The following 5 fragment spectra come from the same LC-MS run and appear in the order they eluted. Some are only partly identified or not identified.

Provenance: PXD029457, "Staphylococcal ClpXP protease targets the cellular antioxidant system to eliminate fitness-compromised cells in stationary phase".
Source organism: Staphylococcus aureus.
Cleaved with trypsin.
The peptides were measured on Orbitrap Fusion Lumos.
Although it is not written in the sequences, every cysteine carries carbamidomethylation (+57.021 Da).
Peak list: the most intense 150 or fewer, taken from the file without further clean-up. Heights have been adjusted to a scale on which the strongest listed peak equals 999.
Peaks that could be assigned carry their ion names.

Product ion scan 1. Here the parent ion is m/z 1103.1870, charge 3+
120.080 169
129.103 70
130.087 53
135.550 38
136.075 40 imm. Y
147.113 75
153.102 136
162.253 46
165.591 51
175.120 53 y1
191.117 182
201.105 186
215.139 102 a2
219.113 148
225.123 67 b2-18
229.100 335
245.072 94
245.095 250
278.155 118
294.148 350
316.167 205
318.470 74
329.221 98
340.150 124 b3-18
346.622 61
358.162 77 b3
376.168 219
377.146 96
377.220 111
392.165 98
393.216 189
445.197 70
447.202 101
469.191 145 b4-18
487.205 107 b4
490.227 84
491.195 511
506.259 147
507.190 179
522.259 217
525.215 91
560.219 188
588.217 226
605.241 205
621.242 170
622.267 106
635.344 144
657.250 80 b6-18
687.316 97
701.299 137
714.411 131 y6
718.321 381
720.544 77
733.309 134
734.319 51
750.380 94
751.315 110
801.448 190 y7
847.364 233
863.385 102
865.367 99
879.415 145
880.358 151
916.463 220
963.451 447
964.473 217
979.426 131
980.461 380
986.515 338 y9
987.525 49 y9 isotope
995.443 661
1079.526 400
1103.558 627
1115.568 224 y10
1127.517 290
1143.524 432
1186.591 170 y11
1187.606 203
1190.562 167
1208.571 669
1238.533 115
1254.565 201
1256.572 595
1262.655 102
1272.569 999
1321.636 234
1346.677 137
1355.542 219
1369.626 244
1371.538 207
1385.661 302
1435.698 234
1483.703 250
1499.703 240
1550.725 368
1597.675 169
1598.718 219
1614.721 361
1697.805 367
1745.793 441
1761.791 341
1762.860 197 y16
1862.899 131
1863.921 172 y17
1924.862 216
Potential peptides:
1. ELDEMGADYIAVHTGYDLQAEGQSPLESLR 90%
Elemental formula: C142H219N37O52S
Explained intensity: 11%
Backbone bonds with an ion: 10 of 29
Protein: 3-hexulose-6-phosphate synthase (SAV0570, Q99W39)
Precursor neutral mass: 3306.539 Da
Stretches of unproven order: E1-D3, M5-H13, G15-Q19, G22-Q23, P25-L29

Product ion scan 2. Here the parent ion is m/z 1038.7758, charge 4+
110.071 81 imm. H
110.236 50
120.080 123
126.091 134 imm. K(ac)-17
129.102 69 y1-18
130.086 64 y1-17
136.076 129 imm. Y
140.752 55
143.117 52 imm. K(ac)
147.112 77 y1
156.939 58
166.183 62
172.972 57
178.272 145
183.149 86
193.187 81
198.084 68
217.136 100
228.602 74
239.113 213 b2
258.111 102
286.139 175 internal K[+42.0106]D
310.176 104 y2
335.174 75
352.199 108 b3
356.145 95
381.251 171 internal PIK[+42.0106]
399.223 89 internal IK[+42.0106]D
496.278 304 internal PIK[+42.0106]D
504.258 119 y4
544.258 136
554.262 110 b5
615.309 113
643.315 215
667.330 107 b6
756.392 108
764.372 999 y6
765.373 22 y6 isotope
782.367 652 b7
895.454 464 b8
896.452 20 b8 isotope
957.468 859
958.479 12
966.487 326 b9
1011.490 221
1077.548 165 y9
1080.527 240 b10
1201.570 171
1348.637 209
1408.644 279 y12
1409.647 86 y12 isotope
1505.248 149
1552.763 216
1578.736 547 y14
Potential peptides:
1. THLSDLDIANQSTLQPIK[+42.0106]DIAASVGISEDALEPYGHYK 90%
Elemental formula: C183H287N47O63
Explained intensity: 62%
Backbone bonds with an ion: 15 of 37
Protein: Formate--tetrahydrofolate ligase (fhs, Q99TD2)
Precursor neutral mass: 4151.074 Da
Stretches of unproven order: T1-H2, S4-D5, Q11-V24, G25-I26, S27-D29, A30-E32, P33-Y34, G35-H36

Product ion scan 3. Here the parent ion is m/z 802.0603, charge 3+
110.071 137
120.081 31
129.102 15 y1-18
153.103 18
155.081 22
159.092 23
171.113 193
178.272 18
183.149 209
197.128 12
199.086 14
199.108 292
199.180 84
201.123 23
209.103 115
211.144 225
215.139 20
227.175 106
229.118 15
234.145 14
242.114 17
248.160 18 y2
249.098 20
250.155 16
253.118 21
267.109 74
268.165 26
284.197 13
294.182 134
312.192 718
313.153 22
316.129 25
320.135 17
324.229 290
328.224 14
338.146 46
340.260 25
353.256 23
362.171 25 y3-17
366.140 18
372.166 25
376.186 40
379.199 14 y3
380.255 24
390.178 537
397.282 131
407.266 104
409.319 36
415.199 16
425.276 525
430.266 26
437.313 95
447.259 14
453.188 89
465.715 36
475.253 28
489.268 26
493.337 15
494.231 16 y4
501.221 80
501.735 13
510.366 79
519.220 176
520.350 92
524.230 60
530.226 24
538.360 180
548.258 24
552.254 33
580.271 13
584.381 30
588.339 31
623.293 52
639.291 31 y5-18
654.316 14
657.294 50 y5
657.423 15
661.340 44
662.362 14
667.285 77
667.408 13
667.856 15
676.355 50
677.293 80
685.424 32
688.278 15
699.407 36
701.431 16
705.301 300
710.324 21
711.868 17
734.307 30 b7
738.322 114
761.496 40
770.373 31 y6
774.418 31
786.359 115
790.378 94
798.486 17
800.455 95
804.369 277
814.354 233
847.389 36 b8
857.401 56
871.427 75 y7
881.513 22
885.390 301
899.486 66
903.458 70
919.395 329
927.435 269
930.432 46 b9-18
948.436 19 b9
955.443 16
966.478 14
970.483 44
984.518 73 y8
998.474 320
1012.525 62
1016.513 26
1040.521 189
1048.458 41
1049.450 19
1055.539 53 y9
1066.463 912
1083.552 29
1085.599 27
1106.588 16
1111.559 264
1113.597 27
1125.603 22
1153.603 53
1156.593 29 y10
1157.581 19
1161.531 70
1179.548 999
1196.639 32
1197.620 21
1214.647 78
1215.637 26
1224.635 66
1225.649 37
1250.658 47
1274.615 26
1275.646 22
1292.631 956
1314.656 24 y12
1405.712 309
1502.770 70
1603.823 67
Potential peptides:
1. TGVEM[+15.9949]EALTAASATALTIYDMTK 90%
Elemental formula: C102H170N24O38S2
Explained intensity: 4%
Backbone bonds with an ion: 13 of 22
Protein: Cyclic pyranopterin monophosphate synthase (moaC, P65394)
Precursor neutral mass: 2403.159 Da
Stretches of unproven order: T1-A7, S12-A13, T22-K23

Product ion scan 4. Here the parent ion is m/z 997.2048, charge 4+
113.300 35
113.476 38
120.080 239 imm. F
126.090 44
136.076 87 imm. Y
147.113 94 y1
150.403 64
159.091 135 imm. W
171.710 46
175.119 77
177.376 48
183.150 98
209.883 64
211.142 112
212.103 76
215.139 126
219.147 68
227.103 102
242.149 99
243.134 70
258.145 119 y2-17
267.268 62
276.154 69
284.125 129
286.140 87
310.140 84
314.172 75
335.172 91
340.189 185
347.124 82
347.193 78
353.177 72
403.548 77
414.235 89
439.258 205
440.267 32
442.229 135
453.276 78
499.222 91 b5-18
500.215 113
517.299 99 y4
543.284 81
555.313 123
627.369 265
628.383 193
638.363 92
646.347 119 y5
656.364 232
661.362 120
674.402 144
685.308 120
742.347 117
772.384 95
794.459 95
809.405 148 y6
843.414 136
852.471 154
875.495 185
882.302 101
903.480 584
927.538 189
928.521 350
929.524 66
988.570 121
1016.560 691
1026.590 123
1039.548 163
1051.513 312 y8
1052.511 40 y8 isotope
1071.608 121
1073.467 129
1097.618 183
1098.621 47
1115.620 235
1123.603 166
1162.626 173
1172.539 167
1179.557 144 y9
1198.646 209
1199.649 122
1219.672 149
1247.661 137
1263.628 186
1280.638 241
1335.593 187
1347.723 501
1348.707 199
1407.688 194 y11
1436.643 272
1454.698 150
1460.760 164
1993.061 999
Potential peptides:
1. GSWSVVCFYPADFSFVCPTELEDLQNQYEELQK 60%
2. something else 40%
Precursor neutral mass: 3984.790 Da
Probably co-isolated: EIAGAITPVPGGVGPLTITMVLNNTLLAEK, charge 3, m/z 997.23; its peaks: b2 243.134, y2 276.154, b3 314.172, y3 347.193, b5 442.229, b6 555.313, b7 656.364, b14 1219.672

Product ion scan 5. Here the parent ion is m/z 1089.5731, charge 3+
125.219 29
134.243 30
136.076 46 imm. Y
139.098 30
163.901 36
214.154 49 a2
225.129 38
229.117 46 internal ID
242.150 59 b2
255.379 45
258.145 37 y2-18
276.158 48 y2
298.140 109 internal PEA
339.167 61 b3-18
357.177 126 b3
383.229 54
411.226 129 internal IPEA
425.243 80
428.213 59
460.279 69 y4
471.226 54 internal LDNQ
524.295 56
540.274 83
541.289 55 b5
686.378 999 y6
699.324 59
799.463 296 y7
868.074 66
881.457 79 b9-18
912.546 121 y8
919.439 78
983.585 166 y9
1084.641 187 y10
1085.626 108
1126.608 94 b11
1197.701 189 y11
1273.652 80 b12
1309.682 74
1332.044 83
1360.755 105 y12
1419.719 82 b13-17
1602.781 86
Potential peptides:
1. QIDIAGPGFINFYLDNQYLTAIIPEAIEK 99%
Elemental formula: C153H232N34O45
Explained intensity: 75%
Backbone bonds with an ion: 14 of 28
Protein: Arginine--tRNA ligase (argS, Q932F6)
Precursor neutral mass: 3265.697 Da
Stretches of unproven order: Q1-I2, I4-A5, G6-N11, Y13-Q17, P24-E25, A26-I27, E28-K29